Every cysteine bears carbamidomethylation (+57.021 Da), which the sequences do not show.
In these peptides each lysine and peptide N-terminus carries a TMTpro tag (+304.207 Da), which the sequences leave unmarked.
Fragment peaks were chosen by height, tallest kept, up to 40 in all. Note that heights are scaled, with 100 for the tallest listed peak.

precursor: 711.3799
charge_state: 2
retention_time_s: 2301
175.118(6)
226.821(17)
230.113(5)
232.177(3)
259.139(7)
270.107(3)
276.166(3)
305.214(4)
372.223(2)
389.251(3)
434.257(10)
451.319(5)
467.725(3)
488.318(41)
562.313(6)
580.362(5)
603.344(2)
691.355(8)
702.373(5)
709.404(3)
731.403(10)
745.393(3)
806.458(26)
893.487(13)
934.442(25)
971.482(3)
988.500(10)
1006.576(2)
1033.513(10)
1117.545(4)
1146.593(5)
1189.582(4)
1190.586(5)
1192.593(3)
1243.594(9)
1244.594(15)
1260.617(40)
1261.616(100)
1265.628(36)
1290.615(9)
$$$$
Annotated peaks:
175.118 y1
259.139 y2-NH3
276.166 y2
305.214 whole tag
372.223 y3-NH3
389.251 y3
434.257 b1
488.318 y4
562.313 b2
603.344 y5
691.355 b3
702.373 prec-H2O²⁺
731.403 y6
934.442 b5
971.482 y8-NH3
988.500 y8
1033.513 b6
1146.593 b7
ID: EQQ[Deamidated]QDVITR
Posterior probability: 99%
Formula: C53[13C]7H101N15[15N]2O22; Error: -2.1 ppm; Backbone bonds with an ion: 8 of 8; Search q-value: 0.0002; Neutral mass: 1420.745 Da; Residues the ladder does not order: none

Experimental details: Proteins were subjected to digestion with trypsin. Spectrometer: Orbitrap Fusion Lumos.